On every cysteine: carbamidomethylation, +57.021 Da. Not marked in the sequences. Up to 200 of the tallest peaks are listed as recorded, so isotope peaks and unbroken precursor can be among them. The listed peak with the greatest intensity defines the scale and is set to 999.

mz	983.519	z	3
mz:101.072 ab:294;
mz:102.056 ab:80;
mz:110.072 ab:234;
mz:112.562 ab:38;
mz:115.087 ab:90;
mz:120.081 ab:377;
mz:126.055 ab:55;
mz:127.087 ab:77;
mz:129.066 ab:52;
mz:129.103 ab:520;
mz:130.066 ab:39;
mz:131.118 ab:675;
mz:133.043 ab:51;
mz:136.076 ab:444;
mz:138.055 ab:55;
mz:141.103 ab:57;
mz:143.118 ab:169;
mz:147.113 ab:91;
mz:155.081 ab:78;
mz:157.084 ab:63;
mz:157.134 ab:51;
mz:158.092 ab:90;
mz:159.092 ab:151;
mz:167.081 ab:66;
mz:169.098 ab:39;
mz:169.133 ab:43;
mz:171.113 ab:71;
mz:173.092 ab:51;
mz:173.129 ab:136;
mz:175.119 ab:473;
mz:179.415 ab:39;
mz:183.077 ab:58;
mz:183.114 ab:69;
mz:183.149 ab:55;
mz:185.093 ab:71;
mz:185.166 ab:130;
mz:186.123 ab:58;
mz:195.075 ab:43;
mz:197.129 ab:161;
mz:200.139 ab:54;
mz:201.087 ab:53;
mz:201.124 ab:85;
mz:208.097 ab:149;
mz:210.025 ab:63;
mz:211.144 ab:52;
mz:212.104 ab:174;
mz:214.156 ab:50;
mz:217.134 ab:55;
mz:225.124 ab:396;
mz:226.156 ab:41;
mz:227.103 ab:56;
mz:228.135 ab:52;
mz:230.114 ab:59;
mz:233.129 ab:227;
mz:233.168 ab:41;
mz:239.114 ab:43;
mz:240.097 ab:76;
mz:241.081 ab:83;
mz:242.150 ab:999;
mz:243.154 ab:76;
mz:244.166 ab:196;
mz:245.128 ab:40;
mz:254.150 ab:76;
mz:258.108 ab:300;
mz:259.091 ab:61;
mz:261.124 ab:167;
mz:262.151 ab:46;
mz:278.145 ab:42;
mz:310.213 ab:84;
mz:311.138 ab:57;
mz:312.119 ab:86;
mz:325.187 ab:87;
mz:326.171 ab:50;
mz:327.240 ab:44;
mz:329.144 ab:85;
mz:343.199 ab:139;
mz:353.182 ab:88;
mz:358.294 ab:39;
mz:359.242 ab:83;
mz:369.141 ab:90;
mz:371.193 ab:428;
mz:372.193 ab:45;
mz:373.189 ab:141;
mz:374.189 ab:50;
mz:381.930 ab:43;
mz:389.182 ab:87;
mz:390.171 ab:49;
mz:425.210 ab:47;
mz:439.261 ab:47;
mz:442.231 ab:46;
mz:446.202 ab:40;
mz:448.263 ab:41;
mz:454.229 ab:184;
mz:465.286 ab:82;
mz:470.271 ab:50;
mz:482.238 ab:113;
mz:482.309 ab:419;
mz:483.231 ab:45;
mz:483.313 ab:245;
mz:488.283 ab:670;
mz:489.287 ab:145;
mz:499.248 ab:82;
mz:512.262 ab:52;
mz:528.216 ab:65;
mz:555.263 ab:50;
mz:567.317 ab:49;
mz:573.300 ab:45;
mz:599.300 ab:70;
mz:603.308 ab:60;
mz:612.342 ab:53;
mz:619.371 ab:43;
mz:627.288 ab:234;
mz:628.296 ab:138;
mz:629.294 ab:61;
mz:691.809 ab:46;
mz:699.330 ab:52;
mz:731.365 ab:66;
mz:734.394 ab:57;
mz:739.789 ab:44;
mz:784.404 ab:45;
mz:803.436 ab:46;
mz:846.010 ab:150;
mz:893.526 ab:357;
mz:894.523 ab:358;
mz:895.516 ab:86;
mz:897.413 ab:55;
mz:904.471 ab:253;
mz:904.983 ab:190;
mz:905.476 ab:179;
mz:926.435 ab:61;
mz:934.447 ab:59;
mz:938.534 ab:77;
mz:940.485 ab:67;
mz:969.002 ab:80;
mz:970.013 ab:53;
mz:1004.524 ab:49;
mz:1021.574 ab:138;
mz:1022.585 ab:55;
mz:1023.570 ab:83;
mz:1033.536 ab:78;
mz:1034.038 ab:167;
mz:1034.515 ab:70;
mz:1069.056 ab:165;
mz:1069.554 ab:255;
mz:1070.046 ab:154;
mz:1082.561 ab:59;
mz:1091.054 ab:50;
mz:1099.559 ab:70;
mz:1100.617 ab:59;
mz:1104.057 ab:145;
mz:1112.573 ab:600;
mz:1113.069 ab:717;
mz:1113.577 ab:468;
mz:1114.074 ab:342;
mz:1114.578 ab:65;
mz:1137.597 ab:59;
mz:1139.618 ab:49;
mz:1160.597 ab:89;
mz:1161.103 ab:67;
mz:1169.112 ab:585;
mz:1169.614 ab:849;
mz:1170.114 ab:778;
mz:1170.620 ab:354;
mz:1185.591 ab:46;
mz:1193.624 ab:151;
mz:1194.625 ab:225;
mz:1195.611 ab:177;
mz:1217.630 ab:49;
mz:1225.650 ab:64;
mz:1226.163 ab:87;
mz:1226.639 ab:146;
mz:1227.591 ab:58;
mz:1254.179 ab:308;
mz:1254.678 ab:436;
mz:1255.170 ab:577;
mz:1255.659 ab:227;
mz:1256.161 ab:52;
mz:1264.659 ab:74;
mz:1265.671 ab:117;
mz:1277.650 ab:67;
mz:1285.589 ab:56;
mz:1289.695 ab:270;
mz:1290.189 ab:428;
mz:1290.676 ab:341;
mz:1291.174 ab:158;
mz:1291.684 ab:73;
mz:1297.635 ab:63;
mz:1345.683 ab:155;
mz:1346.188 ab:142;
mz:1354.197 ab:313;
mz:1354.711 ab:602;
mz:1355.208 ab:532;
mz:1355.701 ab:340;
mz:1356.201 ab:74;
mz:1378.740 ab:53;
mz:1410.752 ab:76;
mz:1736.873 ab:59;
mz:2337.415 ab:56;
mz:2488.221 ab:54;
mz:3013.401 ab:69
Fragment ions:
175.119 y1 +R
359.242 y3 +LA
488.283 y4 +E
603.308 y5 +D
803.436 y7 +TV
904.471 y8 +T
1297.635 y12
1410.752 y13 +L
969.002 y17++
1033.536 y18++ +E
1069.056 y19++ +A
1112.573 y20++ +S
1169.112 y21++ +L
1225.650 y22++ +I
1254.179 y23++ +G
1289.695 y24++ +A
1354.197 y25++ +E
242.150 b2 +LQ
371.193 b3 +E
442.231 b4 +A
499.248 b5 +G
612.342 b6 +I
158.092 y1-NH3
470.271 y4-H2O
512.262 y9-H2O++
1104.057 y20-NH3++
1160.597 y21-NH3++
1345.683 y25-NH3++
225.124 b2-NH3
353.182 b3-H2O
425.210 b4-NH3
1378.740 b26-H2O++
214.156 a2
343.199 a3
240.097 int. EAG-H2O
258.108 int. EAG
311.138 int. QEA-H2O
329.144 int. QEA
101.072 imm(Q)
102.056 imm(E)
110.072 imm(H)
243.154 b2 13C
372.193 b3 13C
489.287 y4 13C
905.476 y8 13C
1034.038 y18++ 13C
1069.554 y19++ 13C
1113.069 y20++ 13C
1113.577 y20++ 13C2
1114.074 y20++ 13C3
1161.103 y21-NH3++ 13C
1169.614 y21++ 13C
1170.114 y21++ 13C2
1170.620 y21++ 13C3
1254.678 y23++ 13C
1255.170 y23++ 13C2
1290.189 y24++ 13C
1346.188 y25-NH3++ 13C
Peptide matches:
1. LQEAGILSAEELQRLAQGHTTVDELAR (confidence 0.99)
PTMs: none | Chemical formula: C125H210N38O44 | Calculated mass: 2947.5363 Da | Protein match: Plectin (PLEC, Q15149) | Location: 2795-2821 | Taxon: Homo sapiens | Measured neutral mass: 2947.535 Da

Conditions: Biological source: Homo sapiens. Experimental condition: material: peripheral blood mononuclear cells; treatment: untreated control; extract: nuclear proteins; method: Q Exactive LC-MS/MS. Digestion protease: trypsin. Peptides were fragmented with HCD.